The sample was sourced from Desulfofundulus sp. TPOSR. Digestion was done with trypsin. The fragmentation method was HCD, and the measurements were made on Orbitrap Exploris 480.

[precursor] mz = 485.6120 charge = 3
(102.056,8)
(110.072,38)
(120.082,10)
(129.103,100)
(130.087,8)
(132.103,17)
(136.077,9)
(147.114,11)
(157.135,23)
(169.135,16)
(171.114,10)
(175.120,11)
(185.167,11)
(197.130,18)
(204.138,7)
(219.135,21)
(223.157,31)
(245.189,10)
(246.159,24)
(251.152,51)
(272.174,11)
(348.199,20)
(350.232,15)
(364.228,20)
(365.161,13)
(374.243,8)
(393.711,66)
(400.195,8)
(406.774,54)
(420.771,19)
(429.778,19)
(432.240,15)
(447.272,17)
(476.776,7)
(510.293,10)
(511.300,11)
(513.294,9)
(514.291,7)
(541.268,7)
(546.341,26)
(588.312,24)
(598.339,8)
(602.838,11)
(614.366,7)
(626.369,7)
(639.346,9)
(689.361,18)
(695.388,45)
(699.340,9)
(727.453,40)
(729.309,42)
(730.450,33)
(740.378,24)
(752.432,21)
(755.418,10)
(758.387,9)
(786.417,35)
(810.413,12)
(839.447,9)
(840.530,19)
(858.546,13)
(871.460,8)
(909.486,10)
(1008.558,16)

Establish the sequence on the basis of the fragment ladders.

Precursor (3+) at m/z 485.6120: neutral mass 1453.814 Da.

y series, C-terminal end first, starting from the mass of water plus a proton (19.018):
y1 147.114: +128.096 = K
y2 204.138: +57.024 = G
y4 374.243: +170.105 = a gap that fits A + V, or G + L/I (order open)
y5 511.300: +137.057 = H
y6 598.339: +87.039 = S
y7 695.388: +97.049 = P
y8 810.413: +115.025 = D
y9 909.486: +99.073 = V
y10 1008.558: +99.072 = V
Gap from the last y ion to MH+: 446.26 = a gap (residues unknown)

The b-ion series, read from the N-terminus, with a start of 1.007 (one proton):
b2 251.152: +250.145 = a gap that fits H + L/I (order open)
b3 348.199: +97.047 = P
b4 447.272: +99.073 = V
b5 546.341: +99.069 = V

What the steps support is [250.145]PVVVDPSH[170.105]GK; they leave the rest open.

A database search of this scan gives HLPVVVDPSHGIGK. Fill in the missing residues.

HL accounts for the 250.145 gap (calc. 250.143).
GI accounts for the 170.105 gap (calc. 170.106).
The whole peptide comes to 1453.804 Da, against 1453.814 measured.

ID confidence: very high, 99%
Annotated peaks: 147.114 -> y1+, 204.138 -> y2+, 374.243 -> y4+, 511.300 -> y5+, 598.339 -> y6+, 695.388 -> y7+, 810.413 -> y8+, 909.486 -> y9+, 1008.558 -> y10+, 602.838 -> y12++, 251.152 -> b2+, 348.199 -> b3+, 447.272 -> b4+, 546.341 -> b5+, 129.103 -> y1-H2O+, 130.087 -> y1-NH3+, 223.157 -> a2+, 510.293 -> internal PVVVD, 110.072 -> imm(H)